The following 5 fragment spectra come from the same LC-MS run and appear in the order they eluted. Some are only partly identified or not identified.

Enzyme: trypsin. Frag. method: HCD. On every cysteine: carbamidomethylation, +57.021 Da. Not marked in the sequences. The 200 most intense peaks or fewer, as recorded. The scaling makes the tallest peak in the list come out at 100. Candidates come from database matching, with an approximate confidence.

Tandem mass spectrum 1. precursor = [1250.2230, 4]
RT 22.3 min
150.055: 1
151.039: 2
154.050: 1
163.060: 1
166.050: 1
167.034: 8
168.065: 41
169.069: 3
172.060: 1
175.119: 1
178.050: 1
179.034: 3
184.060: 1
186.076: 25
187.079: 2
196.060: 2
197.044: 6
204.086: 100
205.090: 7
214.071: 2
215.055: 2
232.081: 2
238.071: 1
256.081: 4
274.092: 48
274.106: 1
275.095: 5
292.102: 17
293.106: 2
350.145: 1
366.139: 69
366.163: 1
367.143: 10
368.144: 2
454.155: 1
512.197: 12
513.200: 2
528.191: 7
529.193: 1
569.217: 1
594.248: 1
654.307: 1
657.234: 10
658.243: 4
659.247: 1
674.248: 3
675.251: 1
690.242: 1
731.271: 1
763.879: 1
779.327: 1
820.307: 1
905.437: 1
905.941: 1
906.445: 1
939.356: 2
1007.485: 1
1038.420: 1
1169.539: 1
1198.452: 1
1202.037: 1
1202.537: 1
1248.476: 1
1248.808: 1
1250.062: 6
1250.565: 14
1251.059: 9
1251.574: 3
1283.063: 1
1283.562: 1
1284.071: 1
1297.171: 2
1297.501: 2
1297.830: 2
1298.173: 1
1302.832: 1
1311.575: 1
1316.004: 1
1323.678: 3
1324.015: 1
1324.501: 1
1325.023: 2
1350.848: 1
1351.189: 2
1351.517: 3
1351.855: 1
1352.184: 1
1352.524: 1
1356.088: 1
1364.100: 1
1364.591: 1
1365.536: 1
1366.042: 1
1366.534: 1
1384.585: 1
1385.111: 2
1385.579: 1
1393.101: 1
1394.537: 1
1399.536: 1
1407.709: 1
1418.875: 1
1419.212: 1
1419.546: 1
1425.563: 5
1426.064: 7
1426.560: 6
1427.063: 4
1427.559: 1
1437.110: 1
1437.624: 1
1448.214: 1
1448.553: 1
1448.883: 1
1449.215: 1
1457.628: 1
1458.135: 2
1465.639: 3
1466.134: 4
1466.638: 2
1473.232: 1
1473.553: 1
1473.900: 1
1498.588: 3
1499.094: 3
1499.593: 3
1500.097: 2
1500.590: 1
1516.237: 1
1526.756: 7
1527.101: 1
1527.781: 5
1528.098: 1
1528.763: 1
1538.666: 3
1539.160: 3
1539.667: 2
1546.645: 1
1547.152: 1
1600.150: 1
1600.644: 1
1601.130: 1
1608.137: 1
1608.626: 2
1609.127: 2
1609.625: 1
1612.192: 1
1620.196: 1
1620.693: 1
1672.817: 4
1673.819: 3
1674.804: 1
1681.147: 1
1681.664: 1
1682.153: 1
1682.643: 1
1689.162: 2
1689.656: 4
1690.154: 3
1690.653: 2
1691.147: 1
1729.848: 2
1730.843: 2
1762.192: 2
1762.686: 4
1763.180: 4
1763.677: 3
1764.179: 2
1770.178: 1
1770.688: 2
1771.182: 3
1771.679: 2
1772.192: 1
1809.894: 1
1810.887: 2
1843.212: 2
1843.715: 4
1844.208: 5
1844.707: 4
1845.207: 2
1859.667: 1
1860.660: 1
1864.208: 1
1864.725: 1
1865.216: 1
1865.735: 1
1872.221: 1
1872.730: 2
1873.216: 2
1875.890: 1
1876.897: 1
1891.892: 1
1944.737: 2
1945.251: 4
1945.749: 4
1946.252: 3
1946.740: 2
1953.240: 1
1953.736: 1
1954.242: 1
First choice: unknown

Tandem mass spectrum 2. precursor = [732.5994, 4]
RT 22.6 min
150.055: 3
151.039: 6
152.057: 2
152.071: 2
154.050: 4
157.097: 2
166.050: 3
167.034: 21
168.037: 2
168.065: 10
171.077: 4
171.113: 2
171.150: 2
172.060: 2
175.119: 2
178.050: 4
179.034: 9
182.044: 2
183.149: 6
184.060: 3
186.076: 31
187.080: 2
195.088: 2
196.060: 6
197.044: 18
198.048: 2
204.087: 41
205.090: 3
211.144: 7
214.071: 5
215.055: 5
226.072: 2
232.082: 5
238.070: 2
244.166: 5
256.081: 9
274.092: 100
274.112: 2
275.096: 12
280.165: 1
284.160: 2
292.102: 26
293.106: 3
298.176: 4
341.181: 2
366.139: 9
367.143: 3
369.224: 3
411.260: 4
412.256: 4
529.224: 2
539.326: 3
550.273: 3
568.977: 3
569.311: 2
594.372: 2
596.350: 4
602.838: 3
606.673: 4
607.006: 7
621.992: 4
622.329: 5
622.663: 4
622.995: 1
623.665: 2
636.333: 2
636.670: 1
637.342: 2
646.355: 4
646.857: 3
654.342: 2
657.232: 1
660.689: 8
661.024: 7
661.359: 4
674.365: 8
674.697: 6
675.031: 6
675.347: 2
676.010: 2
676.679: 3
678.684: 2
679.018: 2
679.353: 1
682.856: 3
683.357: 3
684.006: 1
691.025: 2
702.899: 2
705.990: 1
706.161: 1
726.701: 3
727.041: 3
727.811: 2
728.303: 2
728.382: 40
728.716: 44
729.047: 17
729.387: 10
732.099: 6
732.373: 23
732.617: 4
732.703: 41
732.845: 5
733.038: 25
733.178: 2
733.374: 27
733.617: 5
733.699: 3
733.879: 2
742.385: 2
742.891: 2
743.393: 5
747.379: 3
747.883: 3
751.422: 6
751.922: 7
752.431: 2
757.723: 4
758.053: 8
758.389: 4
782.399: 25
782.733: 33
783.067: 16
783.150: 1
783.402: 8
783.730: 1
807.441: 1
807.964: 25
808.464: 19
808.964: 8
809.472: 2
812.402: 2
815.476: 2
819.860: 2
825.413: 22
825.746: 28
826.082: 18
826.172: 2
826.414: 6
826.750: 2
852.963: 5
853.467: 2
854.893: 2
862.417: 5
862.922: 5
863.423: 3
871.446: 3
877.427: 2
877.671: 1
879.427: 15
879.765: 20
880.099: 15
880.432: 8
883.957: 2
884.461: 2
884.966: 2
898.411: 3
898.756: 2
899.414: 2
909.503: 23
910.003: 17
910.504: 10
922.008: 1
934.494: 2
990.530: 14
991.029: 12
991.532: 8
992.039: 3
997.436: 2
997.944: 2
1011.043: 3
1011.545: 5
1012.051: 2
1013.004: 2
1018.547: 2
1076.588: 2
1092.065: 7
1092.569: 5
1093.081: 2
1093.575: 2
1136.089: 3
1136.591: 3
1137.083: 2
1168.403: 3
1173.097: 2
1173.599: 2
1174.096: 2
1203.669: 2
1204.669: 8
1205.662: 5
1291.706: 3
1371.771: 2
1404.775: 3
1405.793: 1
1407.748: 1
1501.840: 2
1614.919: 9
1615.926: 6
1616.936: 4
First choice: IPLSPEVTHTKPAPK with O-linked sugar of composition HexNAc2Hex2NeuAc2 (+1312.455 Da) (unlocalised) [90%]
Fragment matches:
| m/z | ion |
|---|---|
| 274.092 | oxonium NeuAc-H2O |
| 204.087 | oxonium HexNAc |
| 186.076 | oxonium HexNAc-H2O |
| 292.102 | oxonium NeuAc |
| 807.964 | Y0(2+) |
| 909.503 | Y1(2+) |
| 808.464 | Y0(2+) M+1 |
| 910.003 | Y1(2+) M+1 |
| 275.096 | oxonium NeuAc-H2O M+1 |
| 910.504 | Y1(2+) M+2 |
| 168.065 | oxonium HexNAc-2H2O |
| 1614.919 | Y0 |
| 366.139 | oxonium HexHexNAc |
| 1204.669 | y11 |
| 808.964 | Y0(2+) M+2 |
| 607.006 | Y1(3+) M+1 |
| 751.922 | y14(2+) M+1 |
| 211.144 | b2 |
| 1615.926 | Y0 M+1 |
| 183.149 | a2 |
| 751.422 | y14(2+) |
| 244.166 | y2 |
| 298.176 | y3-17 |
| 411.260 | b4 |
| 412.256 | y4 |
| 606.673 | Y1(3+) |
| 646.355 | y12(2+) |
| 1616.936 | Y0 M+2 |
| 1291.706 | y12 |
| 205.090 | oxonium HexNAc M+1 |
| 293.106 | oxonium NeuAc M+1 |
| 367.143 | oxonium HexHexNAc M+1 |
| 602.838 | y11(2+) |
| 646.857 | y12(2+) M+1 |
| 1404.775 | y13 |
| 187.080 | oxonium HexNAc-H2O M+1 |
| 1203.669 | b11 |
| 752.431 | y14(2+) M+2 |
| 809.472 | Y0(2+) M+3 |
| 1371.771 | b13 |
| 702.899 | y13(2+) |
| 1501.840 | y14 |

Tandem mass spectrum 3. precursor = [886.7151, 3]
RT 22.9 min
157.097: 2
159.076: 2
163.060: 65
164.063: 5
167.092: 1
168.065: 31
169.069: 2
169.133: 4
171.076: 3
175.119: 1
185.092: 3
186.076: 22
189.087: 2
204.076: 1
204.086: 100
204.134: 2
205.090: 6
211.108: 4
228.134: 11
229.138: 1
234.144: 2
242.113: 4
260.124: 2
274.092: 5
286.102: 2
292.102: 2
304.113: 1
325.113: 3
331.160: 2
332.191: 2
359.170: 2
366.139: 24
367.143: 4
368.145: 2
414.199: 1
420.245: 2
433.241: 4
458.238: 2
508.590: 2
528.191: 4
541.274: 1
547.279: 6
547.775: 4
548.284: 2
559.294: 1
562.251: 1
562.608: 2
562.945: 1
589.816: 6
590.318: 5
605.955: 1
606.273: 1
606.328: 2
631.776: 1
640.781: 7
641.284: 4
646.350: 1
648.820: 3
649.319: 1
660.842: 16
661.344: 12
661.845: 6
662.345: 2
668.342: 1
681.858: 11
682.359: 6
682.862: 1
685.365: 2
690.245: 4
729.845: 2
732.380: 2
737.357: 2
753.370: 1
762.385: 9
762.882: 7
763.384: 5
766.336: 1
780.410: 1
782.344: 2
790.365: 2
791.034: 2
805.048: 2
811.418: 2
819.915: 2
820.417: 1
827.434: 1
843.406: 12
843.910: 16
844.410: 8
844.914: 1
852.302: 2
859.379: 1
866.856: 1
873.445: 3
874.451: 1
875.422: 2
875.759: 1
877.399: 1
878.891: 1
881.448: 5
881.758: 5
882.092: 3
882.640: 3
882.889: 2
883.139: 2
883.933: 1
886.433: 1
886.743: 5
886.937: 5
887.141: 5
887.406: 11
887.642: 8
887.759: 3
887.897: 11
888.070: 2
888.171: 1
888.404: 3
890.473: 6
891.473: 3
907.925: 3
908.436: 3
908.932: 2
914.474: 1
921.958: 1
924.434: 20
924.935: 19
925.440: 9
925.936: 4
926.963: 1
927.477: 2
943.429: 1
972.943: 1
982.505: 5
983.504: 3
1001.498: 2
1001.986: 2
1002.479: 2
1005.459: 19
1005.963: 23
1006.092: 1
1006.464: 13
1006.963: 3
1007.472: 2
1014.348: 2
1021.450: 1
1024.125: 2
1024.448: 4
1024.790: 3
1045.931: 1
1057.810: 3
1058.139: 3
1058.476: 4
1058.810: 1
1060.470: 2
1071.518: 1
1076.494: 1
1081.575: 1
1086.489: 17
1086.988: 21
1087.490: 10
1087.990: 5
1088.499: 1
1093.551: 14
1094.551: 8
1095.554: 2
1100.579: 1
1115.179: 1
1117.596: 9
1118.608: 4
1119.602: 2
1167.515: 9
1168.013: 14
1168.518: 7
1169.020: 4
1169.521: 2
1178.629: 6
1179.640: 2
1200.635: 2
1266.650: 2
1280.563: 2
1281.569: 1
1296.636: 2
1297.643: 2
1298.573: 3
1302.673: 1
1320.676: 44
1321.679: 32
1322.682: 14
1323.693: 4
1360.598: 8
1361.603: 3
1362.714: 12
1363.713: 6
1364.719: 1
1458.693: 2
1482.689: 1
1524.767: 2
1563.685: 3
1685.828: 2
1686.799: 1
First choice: VQPFNVTQGK carrying about 1541 Da of N-glycan of unsettled composition [90%]
Fragment matches:
| m/z | ion |
|---|---|
| 204.086 | oxonium HexNAc |
| 1320.676 | Y1 |
| 1321.679 | Y1 M+1 |
| 168.065 | oxonium HexNAc-2H2O |
| 366.139 | oxonium HexHexNAc |
| 1005.963 | Y5(2+) M+1 |
| 186.076 | oxonium HexNAc-H2O |
| 924.434 | Y4(2+) |
| 924.935 | Y4(2+) M+1 |
| 1005.459 | Y5(2+) |
| 843.910 | Y3(2+) M+1 |
| 660.842 | Y1(2+) |
| 1322.682 | Y1 M+2 |
| 1006.464 | Y5(2+) M+2 |
| 661.344 | Y1(2+) M+1 |
| 843.406 | Y3(2+) |
| 228.134 | b2 |
| 925.440 | Y4(2+) M+2 |
| 1117.596 | Y0 |
| 762.385 | Y2(2+) |
| 844.410 | Y3(2+) M+2 |
| 762.882 | Y2(2+) M+1 |
| 890.473 | y8 |
| 205.090 | oxonium HexNAc M+1 |
| 661.845 | Y1(2+) M+2 |
| 763.384 | Y2(2+) M+2 |
| 528.191 | oxonium Hex2HexNAc |
| 211.108 | b2-17 |
| 1118.608 | Y0 M+1 |
| 925.936 | Y4(2+) M+3 |
| 1323.693 | Y1 M+3 |
| 433.241 | y4 |
| 367.143 | oxonium HexHexNAc M+1 |
| 891.473 | y8 M+1 |
| 1006.963 | Y5(2+) M+3 |
| 873.445 | y8-17 |
| 169.069 | oxonium HexNAc-2H2O M+1 |
| 458.238 | int PFNV |
| 508.590 | Y2(3+) |
| 662.345 | Y1(2+) M+3 |
| 562.608 | Y3(3+) |
| 204.134 | y2 |
| 685.365 | b6 |
| 332.191 | y3 |
| 1119.602 | Y0 M+2 |
| 359.170 | int PFN |
| 1001.498 | y9-17 |
| 368.145 | oxonium HexHexNAc M+2 |
| 668.342 | b6-17 |
| 874.451 | y8-17 M+1 |
| 229.138 | b2 M+1 |
| 562.945 | Y3(3+) M+1 |
| 844.914 | Y3(2+) M+3 |

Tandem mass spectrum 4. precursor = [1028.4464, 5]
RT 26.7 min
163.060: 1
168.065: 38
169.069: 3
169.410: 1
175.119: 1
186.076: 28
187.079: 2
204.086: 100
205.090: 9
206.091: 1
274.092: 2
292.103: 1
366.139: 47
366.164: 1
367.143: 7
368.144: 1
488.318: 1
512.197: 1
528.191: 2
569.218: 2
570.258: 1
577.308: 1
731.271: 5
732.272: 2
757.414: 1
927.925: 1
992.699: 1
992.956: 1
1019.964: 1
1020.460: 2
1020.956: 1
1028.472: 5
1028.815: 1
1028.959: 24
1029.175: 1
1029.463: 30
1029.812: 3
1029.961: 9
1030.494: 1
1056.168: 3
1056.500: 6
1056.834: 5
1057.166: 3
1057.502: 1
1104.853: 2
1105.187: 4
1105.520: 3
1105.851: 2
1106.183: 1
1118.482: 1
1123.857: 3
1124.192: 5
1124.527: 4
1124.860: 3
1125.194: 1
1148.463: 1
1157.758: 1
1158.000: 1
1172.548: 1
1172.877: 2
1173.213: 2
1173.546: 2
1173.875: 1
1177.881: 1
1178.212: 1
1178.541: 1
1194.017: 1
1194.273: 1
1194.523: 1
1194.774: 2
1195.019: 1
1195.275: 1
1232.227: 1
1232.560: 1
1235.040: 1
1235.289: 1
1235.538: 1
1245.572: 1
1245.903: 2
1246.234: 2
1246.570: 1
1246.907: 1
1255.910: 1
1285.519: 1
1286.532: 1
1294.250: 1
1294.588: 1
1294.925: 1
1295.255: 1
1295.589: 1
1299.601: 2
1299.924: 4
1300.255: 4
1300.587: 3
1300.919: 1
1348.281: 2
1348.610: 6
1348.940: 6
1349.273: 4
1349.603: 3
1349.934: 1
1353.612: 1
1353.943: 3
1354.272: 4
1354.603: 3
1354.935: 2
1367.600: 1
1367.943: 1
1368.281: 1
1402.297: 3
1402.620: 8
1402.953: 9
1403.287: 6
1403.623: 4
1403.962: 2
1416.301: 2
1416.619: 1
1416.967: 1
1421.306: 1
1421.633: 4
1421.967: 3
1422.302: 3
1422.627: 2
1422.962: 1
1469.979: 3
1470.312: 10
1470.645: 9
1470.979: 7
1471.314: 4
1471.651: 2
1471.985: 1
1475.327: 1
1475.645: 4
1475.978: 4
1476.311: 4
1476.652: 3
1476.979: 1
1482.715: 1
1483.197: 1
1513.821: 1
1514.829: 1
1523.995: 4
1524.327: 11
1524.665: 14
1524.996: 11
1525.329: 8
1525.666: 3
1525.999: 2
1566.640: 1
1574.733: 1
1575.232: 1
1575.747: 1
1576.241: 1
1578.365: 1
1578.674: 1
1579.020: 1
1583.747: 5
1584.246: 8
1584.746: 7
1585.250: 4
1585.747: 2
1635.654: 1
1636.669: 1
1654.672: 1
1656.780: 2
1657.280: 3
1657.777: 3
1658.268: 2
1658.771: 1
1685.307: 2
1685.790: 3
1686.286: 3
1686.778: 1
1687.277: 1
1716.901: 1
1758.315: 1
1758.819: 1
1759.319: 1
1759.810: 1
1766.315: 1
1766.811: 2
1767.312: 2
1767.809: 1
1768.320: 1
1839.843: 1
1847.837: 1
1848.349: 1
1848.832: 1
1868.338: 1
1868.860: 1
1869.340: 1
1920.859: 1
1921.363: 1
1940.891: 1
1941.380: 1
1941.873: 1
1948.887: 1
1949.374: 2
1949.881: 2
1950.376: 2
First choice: unassigned

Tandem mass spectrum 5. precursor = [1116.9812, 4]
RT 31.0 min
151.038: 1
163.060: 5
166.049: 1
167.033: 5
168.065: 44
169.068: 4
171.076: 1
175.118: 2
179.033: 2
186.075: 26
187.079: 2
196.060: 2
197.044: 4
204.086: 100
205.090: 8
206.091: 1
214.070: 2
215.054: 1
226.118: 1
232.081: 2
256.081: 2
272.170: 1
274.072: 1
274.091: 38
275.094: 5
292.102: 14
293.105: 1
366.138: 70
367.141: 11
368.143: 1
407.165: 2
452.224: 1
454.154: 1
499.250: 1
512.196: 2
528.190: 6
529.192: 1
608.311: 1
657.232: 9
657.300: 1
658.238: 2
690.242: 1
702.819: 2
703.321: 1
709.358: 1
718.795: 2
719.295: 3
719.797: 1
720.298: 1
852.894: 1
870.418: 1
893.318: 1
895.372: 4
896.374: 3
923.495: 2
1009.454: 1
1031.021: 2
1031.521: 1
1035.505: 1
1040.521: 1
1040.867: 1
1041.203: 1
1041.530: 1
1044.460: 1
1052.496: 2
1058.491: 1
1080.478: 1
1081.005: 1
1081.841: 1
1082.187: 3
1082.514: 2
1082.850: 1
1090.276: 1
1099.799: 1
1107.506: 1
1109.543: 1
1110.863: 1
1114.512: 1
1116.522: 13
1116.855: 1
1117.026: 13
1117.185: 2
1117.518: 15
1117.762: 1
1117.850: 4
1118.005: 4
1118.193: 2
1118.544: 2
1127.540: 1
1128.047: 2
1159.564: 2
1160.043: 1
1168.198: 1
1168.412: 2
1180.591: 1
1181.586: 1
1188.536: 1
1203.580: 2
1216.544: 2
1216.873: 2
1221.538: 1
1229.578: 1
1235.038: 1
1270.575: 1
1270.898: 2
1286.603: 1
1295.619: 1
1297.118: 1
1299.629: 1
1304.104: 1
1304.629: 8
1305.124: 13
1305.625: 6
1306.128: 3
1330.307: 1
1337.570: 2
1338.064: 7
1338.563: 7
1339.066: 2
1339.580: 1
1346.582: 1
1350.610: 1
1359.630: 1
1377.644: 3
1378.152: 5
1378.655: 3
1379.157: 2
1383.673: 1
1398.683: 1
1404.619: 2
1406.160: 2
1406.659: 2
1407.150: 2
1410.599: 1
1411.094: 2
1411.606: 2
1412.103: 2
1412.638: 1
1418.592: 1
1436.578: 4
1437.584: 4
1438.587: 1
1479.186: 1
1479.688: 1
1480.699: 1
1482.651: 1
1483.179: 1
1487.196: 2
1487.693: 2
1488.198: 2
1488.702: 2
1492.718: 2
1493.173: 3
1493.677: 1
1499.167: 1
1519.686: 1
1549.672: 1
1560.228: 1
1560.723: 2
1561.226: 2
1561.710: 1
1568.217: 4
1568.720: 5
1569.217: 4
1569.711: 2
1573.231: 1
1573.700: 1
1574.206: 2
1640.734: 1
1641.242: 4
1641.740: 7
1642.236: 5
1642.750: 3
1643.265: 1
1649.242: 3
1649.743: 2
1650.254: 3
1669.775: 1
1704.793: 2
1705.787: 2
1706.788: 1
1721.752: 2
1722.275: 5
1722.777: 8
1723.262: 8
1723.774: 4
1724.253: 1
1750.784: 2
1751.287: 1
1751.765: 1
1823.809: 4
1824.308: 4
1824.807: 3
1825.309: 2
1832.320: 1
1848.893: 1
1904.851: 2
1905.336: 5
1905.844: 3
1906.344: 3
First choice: GN(+2059.73)TTTLISENGHAADTLTATNFR [90%]
Monoisotopic mass: 4463.8968 Da | Order not fixed by the main ion series: G1-I7, S8-H12, A14-D15, T16-L17, A19-F22
Fragment matches:
| m/z | ion |
|---|---|
| 204.086 | oxonium HexNAc |
| 366.138 | oxonium HexHexNAc |
| 168.065 | oxonium HexNAc-2H2O |
| 274.091 | oxonium NeuAc-H2O |
| 186.075 | oxonium HexNAc-H2O |
| 292.102 | oxonium NeuAc |
| 1305.124 | Y1(2+) M+1 |
| 367.141 | oxonium HexHexNAc M+1 |
| 657.232 | oxonium HexHexNAcNeuAc |
| 205.090 | oxonium HexNAc M+1 |
| 1304.629 | Y1(2+) |
| 528.190 | oxonium Hex2HexNAc |
| 1305.625 | Y1(2+) M+2 |
| 1378.152 | Y1+Fuc(2+) M+1 |
| 1568.720 | Y4(2+) M+1 |
| 275.094 | oxonium NeuAc-H2O M+1 |
| 1569.217 | Y4(2+) M+2 |
| 169.068 | oxonium HexNAc-2H2O M+1 |
| 1568.217 | Y4(2+) |
| 1306.128 | Y1(2+) M+3 |
| 1378.655 | Y1+Fuc(2+) M+2 |
| 1377.644 | Y1+Fuc(2+) |
| 1650.254 | Y5(2+) M+2 |
| 1649.242 | Y5(2+) |
| 1487.693 | Y3(2+) M+1 |
| 1704.793 | y16 |
| 175.118 | y1 |
| 1379.157 | Y1+Fuc(2+) M+3 |
| 1488.702 | Y3(2+) M+3 |
| 512.196 | oxonium HexHexNAcFuc |
| 187.079 | oxonium HexNAc-H2O M+1 |
| 1406.160 | Y2(2+) |
| 1705.787 | y16 M+1 |
| 1649.743 | Y5(2+) M+1 |
| 1569.711 | Y4(2+) M+3 |
| 658.238 | oxonium HexHexNAcNeuAc M+1 |
| 1407.150 | Y2(2+) M+2 |
| 1487.196 | Y3(2+) |
| 1406.659 | Y2(2+) M+1 |
| 1488.198 | Y3(2+) M+2 |
| 923.495 | y8 |
| 1479.688 | Y2+Fuc(2+) M+1 |
| 293.105 | oxonium NeuAc M+1 |
| 1706.788 | y16 M+2 |
| 1109.543 | y10 |
| 709.358 | y6 |
| 1479.186 | Y2+Fuc(2+) |
| 1350.610 | b14-17 |
| 1180.591 | y11 |
| 1181.586 | y11 M+1 |
| 608.311 | y5 |
| 529.192 | oxonium Hex2HexNAc M+1 |
| 368.143 | oxonium HexHexNAc M+2 |
| 206.091 | oxonium HexNAc M+2 |